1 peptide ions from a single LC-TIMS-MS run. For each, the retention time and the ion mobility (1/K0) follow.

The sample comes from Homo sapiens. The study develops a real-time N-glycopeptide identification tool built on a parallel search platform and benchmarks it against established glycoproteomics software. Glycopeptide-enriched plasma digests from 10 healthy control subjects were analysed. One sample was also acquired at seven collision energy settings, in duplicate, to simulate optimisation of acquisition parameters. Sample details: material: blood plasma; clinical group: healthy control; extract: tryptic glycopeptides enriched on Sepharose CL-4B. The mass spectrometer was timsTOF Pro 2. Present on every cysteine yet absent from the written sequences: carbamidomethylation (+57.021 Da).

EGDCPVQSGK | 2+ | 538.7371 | 0.1 min | 0.827